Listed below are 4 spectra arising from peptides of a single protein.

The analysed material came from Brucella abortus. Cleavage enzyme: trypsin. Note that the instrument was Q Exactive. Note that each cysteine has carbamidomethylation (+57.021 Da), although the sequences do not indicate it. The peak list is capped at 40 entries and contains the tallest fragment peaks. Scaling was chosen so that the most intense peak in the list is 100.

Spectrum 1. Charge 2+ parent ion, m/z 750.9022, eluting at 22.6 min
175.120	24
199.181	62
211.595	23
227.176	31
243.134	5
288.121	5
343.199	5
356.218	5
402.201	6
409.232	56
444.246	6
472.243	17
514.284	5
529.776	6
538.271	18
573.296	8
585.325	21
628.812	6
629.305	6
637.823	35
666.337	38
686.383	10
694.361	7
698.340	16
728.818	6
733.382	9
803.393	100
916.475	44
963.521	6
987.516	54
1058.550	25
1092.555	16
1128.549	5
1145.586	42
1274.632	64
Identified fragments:
175.12,y(1) +R
409.23,y(3) +PH
538.27,y(4) +E
666.34,y(5) +Q
803.39,y(6) +H
402.20,y(6)^2+
916.48,y(7) +I
987.52,y(8) +A
1058.55,y(9) +A
529.78,y(9)^2+
1145.59,y(10) +S
573.30,y(10)^2+
1274.63,y(11) +E
637.82,y(11)^2+
694.36,y(12)^2+ +I
227.18,b(2) +LI
356.22,b(3) +E
514.28,b(5) +SA
585.33,b(6) +A
963.52,b(9) +IHQ
1128.55,y(10)-NH3
628.81,y(11)-H2O^2+
629.31,y(11)-NH3^2+
199.18,a(2)
243.13,internal IE
288.12,internal ESA
343.20,internal SAAI
Shortlist:
1. LIESAAIHQEPHR (confidence 0.99)

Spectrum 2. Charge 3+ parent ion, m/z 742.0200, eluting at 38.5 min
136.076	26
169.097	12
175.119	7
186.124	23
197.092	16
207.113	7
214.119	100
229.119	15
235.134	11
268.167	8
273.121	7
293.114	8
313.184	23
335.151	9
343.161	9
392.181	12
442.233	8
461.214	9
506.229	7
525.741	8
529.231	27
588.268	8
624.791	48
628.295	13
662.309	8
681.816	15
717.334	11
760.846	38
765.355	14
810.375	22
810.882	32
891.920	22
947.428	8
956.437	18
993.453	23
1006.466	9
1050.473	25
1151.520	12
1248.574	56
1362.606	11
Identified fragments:
175.12,y(1) +R
335.15,y(2) +C
529.23,y(4) +GH
628.30,y(5) +V
765.36,y(6) +H
993.45,y(8) +PM
1050.47,y(9) +G
525.74,y(9)^2+
1151.52,y(10) +T
1248.57,y(11) +P
624.79,y(11)^2+
1362.61,y(12) +N
681.82,y(12)^2+
717.33,y(13)^2+ +A
760.85,y(14)^2+ +S
810.38,y(15)^2+ +V
891.92,y(16)^2+ +Y
956.44,y(17)^2+ +E
214.12,b(2) +VN
313.18,b(3) +V
442.23,b(4) +E
947.43,y(17)-H2O^2+
197.09,b(2)-NH3
588.27,b(5)-NH3
186.12,a(2)
229.12,internal VE
273.12,internal SAN
293.11,internal EY
343.16,internal NVE
392.18,internal VEY
506.23,internal NVEY
136.08,Imm-Y
810.88,y(15)^2+ 13C
Shortlist:
1. VNVEYVSANPTGPMHVGHCR (confidence 0.99)

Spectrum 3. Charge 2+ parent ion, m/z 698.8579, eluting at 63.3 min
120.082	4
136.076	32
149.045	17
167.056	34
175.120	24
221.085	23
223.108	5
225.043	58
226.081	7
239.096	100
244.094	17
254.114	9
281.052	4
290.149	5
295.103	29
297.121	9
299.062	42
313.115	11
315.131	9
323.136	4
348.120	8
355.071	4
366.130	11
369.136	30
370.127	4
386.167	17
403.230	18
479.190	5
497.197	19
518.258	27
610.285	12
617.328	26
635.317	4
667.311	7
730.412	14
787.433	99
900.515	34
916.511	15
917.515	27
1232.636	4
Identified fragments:
175.12,y(1) +R
290.15,y(2) +D
403.23,y(3) +L
518.26,y(4) +D
617.33,y(5) +V
730.41,y(6) +L
787.43,y(7) +G
900.52,y(8) +L
254.11,b(3) +[Gln->pyro-Glu]-QAA
497.20,b(5) +DQ
610.29,b(6) +L
667.31,b(7) +G
479.19,b(5)-H2O
315.13,internal ADQ
386.17,internal AADQ
Shortlist:
1. [Gln->pyro-Glu]-QAADQLGLVDLDR (confidence 0.99)

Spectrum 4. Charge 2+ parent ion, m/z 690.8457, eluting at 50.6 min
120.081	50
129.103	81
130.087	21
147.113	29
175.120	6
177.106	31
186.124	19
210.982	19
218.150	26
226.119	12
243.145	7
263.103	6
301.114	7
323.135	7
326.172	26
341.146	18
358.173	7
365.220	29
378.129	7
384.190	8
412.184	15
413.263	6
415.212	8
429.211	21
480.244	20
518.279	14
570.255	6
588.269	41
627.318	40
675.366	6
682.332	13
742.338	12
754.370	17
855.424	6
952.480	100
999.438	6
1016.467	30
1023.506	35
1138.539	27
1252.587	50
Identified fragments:
147.11,y(1) +K
218.15,y(2) +A
365.22,y(3) +F
480.24,y(4) +D
627.32,y(5) +F
742.34,y(6) +D
855.42,y(7) +L
952.48,y(8) +P
1023.51,y(9) +A
1138.54,y(10) +D
1252.59,y(11) +N
243.15,b(2) +KN
358.17,b(3) +D
429.21,b(4) +A
754.37,b(7) +PLD
1016.47,b(9) +FD
129.10,y(1)-H2O
130.09,y(1)-NH3
226.12,b(2)-NH3
341.15,b(3)-NH3
412.18,b(4)-NH3
999.44,b(9)-NH3
682.33,prec-NH3^2+
263.10,internal DF
301.11,internal NDA
326.17,internal PLD
378.13,internal DFD
588.27,internal PLDFD
120.08,Imm-F
Shortlist:
1. KNDAPLDFDFAK (confidence 0.99)

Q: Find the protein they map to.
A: Arginine--tRNA ligase (argS, Q57DN0).

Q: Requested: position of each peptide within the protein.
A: VNVEYVSANPTGPMHVGHCR (124-143), KNDAPLDFDFAK (430-441), QAADQLGLVDLDR (467-479), LIESAAIHQEPHR (507-519).

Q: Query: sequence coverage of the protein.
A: They account for 58 of the protein's 585 residues (10%).